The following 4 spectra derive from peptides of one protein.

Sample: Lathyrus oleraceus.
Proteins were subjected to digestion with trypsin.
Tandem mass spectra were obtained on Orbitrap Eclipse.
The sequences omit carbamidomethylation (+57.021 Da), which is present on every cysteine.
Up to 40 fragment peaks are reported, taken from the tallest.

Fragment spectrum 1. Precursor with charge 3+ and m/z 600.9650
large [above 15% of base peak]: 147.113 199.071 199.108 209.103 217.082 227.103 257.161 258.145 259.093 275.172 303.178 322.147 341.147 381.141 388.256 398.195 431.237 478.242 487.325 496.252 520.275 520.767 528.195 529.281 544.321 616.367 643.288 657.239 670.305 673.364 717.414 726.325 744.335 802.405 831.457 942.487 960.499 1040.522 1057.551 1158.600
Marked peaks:
147.113 → y1
199.108 → internal-TP
209.103 → b2
227.103 → internal-PE
257.161 → y2-H2O
258.145 → y2-NH3
275.172 → y2
322.147 → b6(2+)
341.147 → internal-PEN
388.256 → y3
478.242 → b5-H2O
487.325 → y4
496.252 → b5
520.275 → y9-H2O(2+)
520.767 → y9-NH3(2+)
529.281 → y9(2+)
616.367 → y5
643.288 → b6
670.305 → internal-PENTEV
717.414 → y6
726.325 → b7-H2O
744.335 → b7
831.457 → y7
942.487 → y8-H2O
960.499 → y8
1040.522 → y9-NH3
1057.551 → y9
1158.600 → y10
Plausible peptides:
1. AHSSIM(+15.99)TPENTEVIQK (almost certain, 99%)

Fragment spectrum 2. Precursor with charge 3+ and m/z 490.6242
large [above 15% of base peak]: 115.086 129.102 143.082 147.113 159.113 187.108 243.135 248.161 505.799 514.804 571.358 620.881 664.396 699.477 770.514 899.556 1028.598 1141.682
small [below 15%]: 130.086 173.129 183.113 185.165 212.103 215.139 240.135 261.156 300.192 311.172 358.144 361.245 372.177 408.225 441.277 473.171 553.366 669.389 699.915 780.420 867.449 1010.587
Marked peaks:
115.086 → a2
129.102 → y1-H2O
130.086 → y1-NH3
143.082 → b2
147.113 → y1
159.113 → internal-SV-CO
187.108 → internal-SV
212.103 → b3-H2O
215.139 → internal-LT
243.135 → internal-IE
248.161 → y2
300.192 → internal-SVI
311.172 → b4-H2O
361.245 → y3
372.177 → internal-IEE
441.277 → y8-H2O(2+)
505.799 → y9-H2O(2+)
514.804 → y9(2+)
553.366 → y5-H2O
620.881 → y11(2+)
664.396 → y12(2+)
699.477 → y6
699.915 → y13(2+)
770.514 → y7
899.556 → y8
1010.587 → y9-H2O
1028.598 → y9
1141.682 → y10
Plausible peptides:
1. AASVIEEAKPLLTK (almost certain, 99%)

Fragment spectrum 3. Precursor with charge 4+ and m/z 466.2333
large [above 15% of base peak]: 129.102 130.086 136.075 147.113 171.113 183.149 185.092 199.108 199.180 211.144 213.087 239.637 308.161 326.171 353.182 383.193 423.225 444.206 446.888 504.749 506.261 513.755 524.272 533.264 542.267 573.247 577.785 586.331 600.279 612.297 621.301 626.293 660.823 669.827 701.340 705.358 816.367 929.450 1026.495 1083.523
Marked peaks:
129.102 → y1-H2O
130.086 → y1-NH3
147.113 → y1
171.113 → internal-PT-CO
183.149 → internal-PI-CO
185.092 → a2
199.108 → internal-PT
211.144 → internal-PI
213.087 → b2
308.161 → b3-H2O
326.171 → b3
383.193 → internal-PTPS
423.225 → b4
444.206 → y3
446.888 → y12(3+)
504.749 → y8-H2O(2+)
506.261 → b5-H2O
513.755 → y8(2+)
524.272 → b5
533.264 → y9-H2O(2+)
542.267 → y9(2+)
573.247 → y4
577.785 → y10(2+)
612.297 → y11-H2O(2+)
621.301 → y11(2+)
660.823 → y12-H2O(2+)
669.827 → y12(2+)
701.340 → y5
816.367 → y6
929.450 → y7
1026.495 → y8
1083.523 → y9
Plausible peptides:
1. DPIPTPSAGPLDKECHK (highly likely, 95%)

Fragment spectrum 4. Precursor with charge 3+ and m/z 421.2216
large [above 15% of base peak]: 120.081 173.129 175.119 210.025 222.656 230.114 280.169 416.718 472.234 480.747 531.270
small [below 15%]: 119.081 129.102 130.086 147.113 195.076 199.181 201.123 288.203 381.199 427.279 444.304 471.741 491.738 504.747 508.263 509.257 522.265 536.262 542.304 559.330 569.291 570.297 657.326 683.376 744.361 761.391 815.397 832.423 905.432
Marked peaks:
173.129 → a2
175.119 → y1
201.123 → b2
222.656 → y3(2+)
230.114 → internal-TQ
280.169 → y4(2+)
381.199 → y6(2+)
416.718 → y7(2+)
427.279 → y3-NH3
444.304 → y3
471.741 → y8-H2O(2+)
472.234 → y8-NH3(2+)
480.747 → y8(2+)
522.265 → y9-H2O(2+)
531.270 → y9(2+)
542.304 → y4-NH3
559.330 → y4
657.326 → y5-NH3
744.361 → y6-NH3
761.391 → y6
815.397 → y7-NH3
832.423 → y7
Plausible peptides:
1. SLTQASDDLRR (almost certain, 99%)

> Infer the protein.
Protein TRIGALACTOSYLDIACYLGLYCEROL 2 (KIW84_055277, A0A9D4WXR6, Pisum sativum).

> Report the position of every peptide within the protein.
DPIPTPSAGPLDKECHK (190-206), AASVIEEAKPLLTK (254-267), SLTQASDDLRR (297-307), AHSSIMTPENTEVIQK (308-323).

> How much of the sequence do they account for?
Covered: 58 of 366 residues = 16%.